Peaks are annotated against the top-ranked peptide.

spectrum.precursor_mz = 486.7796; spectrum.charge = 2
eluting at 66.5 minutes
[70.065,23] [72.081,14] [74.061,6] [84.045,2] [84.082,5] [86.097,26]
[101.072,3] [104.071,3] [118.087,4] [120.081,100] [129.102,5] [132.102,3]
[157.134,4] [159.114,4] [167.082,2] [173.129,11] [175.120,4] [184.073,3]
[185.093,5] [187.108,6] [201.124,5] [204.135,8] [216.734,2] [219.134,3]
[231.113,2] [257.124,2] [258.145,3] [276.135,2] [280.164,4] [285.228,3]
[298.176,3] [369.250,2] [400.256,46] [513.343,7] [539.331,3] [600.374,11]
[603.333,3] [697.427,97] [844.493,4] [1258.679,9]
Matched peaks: immonium P at 70.065, immonium V at 72.081, immonium K-NH3 at 84.082, immonium L/I at 86.097, a2 at 101.072, immonium F at 120.081, y1-H2O at 129.102, internal PS-H2O at 167.082, internal SI-CO at 173.129, internal PS at 185.093, y2-NH3 at 187.108, internal SI at 201.124, y2 at 204.135, b3 at 276.135, internal PSI at 298.176, y4 at 400.256, y5 at 513.343, y6 at 600.374, y7 at 697.427, y8 at 844.493
Proposed sequence: AGFPSIPVGK (prob. 0.99)
Molecular formula: C46H73N11O12; Calculated mass: 971.5440 Da; Intensity explained: 85%; Source protein: Protein LSM14 homolog B (LSM14B, Q9BX40); Position in protein: 144-153; Observed mass: 971.545 Da; Stretches of unproven order: A1-G2, P7-V8, G9-K10

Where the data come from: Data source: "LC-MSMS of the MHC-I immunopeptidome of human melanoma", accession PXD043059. Species of origin: Homo sapiens. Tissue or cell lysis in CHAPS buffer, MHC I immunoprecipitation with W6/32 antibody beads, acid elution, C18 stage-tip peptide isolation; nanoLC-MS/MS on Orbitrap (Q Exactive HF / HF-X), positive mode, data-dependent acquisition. Enzyme: none (no digestion step).